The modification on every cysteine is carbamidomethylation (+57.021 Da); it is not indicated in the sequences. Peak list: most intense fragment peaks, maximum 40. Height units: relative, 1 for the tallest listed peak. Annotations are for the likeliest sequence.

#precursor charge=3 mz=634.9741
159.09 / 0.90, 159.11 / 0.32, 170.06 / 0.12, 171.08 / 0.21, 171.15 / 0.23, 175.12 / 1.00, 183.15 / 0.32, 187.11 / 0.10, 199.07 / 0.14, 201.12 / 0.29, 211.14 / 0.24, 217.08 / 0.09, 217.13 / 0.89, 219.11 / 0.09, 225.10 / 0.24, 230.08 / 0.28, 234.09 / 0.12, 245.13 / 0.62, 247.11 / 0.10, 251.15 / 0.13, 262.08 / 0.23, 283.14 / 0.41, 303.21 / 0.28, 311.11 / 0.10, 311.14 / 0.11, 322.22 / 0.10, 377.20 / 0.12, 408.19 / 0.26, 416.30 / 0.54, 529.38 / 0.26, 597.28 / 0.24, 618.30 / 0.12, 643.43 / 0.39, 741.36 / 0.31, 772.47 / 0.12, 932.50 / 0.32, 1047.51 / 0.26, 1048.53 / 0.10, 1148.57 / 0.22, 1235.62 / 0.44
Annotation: {"175.12": "y1", "303.21": "y2", "416.30": "y3", "529.38": "y4", "643.43": "y5", "322.22": "y5²⁺", "772.47": "y6", "932.50": "y7", "1047.51": "y8", "1148.57": "y9", "1235.62": "y10", "618.30": "y10²⁺", "597.28": "y14³⁺", "211.14": "b2", "183.15": "a2", "199.07": "internal-TD-H2O", "217.08": "internal-TD", "217.13": "internal-PF-CO", "245.13": "internal-PF", "283.14": "internal-FY-CO", "311.11": "internal-YM(ox)", "311.14": "internal-FY", "408.19": "internal-PFY"}
Hits:
1) IPFYM(ox)STDCENLLKR - 0.99
PTMs: oxidation on M5 | Cleavages seen: 12 of 14 | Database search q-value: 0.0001 | Source protein: MAP/microtubule affinity-regulating kinase 3 (Mark3, Q03141) | Residues: 272-286 | Stretches of unproven order: F3-M5

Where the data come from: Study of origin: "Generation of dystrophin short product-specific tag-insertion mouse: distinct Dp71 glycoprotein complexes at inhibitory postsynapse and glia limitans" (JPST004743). This one is from Mus musculus. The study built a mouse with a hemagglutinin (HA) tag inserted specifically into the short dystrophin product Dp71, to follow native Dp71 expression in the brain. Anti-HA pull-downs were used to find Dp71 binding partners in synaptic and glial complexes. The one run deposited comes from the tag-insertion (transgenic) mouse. Proteolytic enzyme: trypsin. Fragmentation was carried out by HCD, with Q Exactive as the instrument.